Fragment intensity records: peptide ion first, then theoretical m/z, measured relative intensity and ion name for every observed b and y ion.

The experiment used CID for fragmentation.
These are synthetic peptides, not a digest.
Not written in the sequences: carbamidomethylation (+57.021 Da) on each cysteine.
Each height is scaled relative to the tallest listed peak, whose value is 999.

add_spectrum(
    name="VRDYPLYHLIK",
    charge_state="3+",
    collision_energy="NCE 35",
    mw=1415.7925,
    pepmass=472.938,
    moz=[147.113,186.106,256.177,260.197,267.637,316.164,337.205,371.204,372.706,373.281,393.747,442.274,454.237,510.340,522.767,523.805,534.267,579.309,581.319,631.320,635.851,659.369,673.403,744.404,786.487,883.540,907.467],
    rel_int=[80,10,130,70,20,799,170,300,150,220,30,210,240,390,559,370,879,939,110,30,599,10,999,380,160,30,160],
    ion=["y1","b3^2","b2","y2","b4^2","b5^2","y5^2","b3","b6^2","y3","y6^2","y7^2","b7^2","y4","b8^2","y8^2","b4","b9^2","y9^2","b5","b10^2","y10^2","y5","b6","y6","y7","b7"]
)

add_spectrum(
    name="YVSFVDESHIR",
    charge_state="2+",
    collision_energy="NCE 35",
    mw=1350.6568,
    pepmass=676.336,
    moz=[263.139,288.203,350.171,378.685,425.262,428.220,497.239,501.754,512.294,545.270,594.804,596.308,641.337,711.335,756.363,840.377,855.432,1002.500,1064.468,1089.532,1177.552],
    rel_int=[90,50,60,10,80,70,60,50,160,999,80,60,200,40,569,20,390,170,40,599,60],
    ion=["b2","y2","b3","y6^2","y3","y7^2","b4","y8^2","y4","y9^2","y10^2","b5","y5","b6","y6","b7","y7","y8","b9","y9","b10"]
)

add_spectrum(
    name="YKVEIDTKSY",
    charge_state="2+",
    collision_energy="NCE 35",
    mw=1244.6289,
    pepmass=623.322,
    moz=[182.081,269.113,292.166,317.184,374.697,391.234,397.208,428.208,489.269,498.256,520.277,532.785,541.790,613.283,633.361,726.367,748.388,849.435,855.409,954.478,977.530,1064.562,1082.573],
    rel_int=[30,200,519,10,20,250,70,10,50,539,200,519,350,440,140,250,519,100,500,999,529,50,20],
    ion=["y1","y2","b2","b5^2","b6^2","b3","y3","y7^2","b8^2","y4","b4","b9^2","y9^2","y5","b5","y6","b6","b7","y7","y8","b8","b9","y9"]
)

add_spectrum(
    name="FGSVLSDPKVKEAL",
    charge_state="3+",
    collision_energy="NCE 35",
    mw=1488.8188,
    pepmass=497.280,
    moz=[205.097,292.129,391.198,392.750,450.263,460.277,466.248,504.282,550.322,559.345,591.314,599.856,643.372,644.351,671.882,706.341,784.493],
    rel_int=[80,20,20,999,20,20,10,10,260,40,10,180,360,360,280,150,20],
    ion=["b2","b3","b4","y7^2","y8^2","y4","b9^2","b5","y10^2","y5","b6","y11^2","y12^2","b12^2","y13^2","b7","y7"]
)

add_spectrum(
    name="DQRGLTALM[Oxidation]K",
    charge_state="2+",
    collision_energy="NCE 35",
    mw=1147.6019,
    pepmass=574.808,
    moz=[294.148,407.232,428.238,478.269,517.295,671.347,742.384,749.423,855.468,1002.504],
    rel_int=[35,12,12,12,999,23,35,12,81,46],
    ion=["y2","y3","b8^2","y4","y9^2","b6","b7","y7","b8","b9"]
)

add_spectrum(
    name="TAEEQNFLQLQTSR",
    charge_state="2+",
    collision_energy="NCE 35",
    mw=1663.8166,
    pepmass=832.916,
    moz=[262.151,302.135,363.199,431.177,491.257,559.236,604.341,617.831,673.279,682.352,732.400,746.873,820.347,845.484,933.431,992.552,1061.490,1106.595,1174.574,1234.654,1302.632,1363.696,1403.680,1490.712,1492.739],
    rel_int=[70,30,410,70,629,90,999,30,110,70,969,170,220,869,250,400,320,490,360,220,280,90,90,30,20],
    ion=["y2","b3","y3","b4","y4","b5","y5","y10^2","b6","y11^2","y6","y12^2","b7","y7","b8","y8","b9","y9","b10","y10","b11","y11","b12","b13","y12"]
)

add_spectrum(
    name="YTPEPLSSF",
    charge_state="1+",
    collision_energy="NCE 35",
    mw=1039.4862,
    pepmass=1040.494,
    moz=[340.150,550.287,701.350,776.383,788.383,875.415,877.430],
    rel_int=[10,589,50,999,70,110,20],
    ion=["y3","y5","b6","y7","b7","b8","y8"]
)